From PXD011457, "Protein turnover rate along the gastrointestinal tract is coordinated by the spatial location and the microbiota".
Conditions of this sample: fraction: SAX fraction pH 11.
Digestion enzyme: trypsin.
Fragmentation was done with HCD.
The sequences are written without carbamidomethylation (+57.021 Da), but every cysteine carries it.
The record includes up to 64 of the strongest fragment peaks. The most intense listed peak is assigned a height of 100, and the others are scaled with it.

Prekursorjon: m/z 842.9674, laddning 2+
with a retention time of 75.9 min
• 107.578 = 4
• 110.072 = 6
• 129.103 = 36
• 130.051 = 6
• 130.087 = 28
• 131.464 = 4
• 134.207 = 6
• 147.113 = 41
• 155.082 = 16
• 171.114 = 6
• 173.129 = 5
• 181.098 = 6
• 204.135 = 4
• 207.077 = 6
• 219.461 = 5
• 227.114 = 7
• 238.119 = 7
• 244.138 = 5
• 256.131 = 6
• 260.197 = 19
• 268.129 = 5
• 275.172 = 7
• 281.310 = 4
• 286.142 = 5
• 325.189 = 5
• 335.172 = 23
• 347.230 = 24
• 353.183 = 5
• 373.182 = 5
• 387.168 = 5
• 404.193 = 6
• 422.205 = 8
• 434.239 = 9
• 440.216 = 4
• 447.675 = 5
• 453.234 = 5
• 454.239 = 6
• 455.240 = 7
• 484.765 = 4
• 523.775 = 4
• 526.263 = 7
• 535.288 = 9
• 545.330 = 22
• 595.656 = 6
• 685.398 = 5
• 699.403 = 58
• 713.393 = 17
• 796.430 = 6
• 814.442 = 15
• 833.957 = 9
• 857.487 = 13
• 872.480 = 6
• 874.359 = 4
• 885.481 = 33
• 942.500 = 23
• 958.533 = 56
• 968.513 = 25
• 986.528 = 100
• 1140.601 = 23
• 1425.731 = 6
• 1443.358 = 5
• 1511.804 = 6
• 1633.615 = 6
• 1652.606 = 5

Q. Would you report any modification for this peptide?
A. Yep: acetylation on the N-terminus.

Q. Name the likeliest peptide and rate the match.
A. (+42.01)-SSRLGAVTATPGPTSLK
How sure: confident, 99%

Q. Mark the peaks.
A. y1-H2O+ = 129.10; b1+ = 130.05; y1-NH3+ = 130.09; y1+ = 147.11; int PG = 155.08; int LG = 171.11; int TPG-H2O = 238.12; int SR = 244.14; int TPG = 256.13; y2+ = 260.20; int PTS-H2O = 268.13; int PTS = 286.14; y3+ = 347.23; int TPGP = 353.18; b3+ = 373.18; b9-H2O++ = 434.24; int PGPTS = 440.22; b10-H2O++ = 484.77; b5-NH3+ = 526.26; y5+ = 545.33; a7+ = 685.40; y7+ = 699.40; b7+ = 713.39; b8-H2O+ = 796.43; b8+ = 814.44; precursor-H2O++ = 833.96; a9+ = 857.49; b9+ = 885.48; a10+ = 958.53; b10-H2O+ = 968.51; b10+ = 986.53; b12+ = 1140.60; b15+ = 1425.73

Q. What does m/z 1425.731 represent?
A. m/z 1425.731: b15+, the first 15 residues (SSRLGAVTATPGPTS), charge 1+.